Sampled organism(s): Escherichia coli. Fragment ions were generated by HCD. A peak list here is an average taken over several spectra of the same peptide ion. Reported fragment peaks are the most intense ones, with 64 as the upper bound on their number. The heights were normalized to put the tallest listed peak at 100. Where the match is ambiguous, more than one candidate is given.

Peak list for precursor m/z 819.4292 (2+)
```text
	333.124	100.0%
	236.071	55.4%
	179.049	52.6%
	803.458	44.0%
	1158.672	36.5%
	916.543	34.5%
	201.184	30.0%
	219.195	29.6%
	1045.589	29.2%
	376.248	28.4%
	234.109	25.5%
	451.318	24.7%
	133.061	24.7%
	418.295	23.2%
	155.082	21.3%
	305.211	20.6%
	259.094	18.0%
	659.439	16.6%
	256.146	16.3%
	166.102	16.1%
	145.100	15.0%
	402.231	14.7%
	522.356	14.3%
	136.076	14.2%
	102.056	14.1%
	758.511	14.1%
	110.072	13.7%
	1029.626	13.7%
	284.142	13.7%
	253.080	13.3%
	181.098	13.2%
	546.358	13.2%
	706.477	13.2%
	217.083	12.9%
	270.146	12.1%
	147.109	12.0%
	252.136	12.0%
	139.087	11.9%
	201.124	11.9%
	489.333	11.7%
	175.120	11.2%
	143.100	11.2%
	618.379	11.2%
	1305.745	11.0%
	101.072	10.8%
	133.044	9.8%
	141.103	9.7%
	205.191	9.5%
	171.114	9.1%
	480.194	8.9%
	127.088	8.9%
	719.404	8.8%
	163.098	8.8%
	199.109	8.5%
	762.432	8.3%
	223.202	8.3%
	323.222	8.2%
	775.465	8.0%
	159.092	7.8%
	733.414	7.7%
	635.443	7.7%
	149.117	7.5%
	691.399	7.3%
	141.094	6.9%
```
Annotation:
179.05,y1+ +C[Carbamidomethyl]
236.07,y2+ +G
333.12,y3+ +P
480.19,y4+ +F
376.25,b1+ +[iTRAQ8plex]-A
489.33,b2+ +L
618.38,b3+ +E
803.46,b5+ +NA
916.54,b6+ +L
1029.63,b7+ +L
1158.67,b8+ +E
1305.75,b9+ +F
775.47,a5+
102.06,Imm-E
133.04,Imm-C(cam)
305.21,intact tag
Sequence: [iTRAQ8plex]-ALENALLEFPGC[Carbamidomethyl] - 0.99
Monoisotopic mass: 1636.8437 Da; Residues the ladder does not order: N4-A5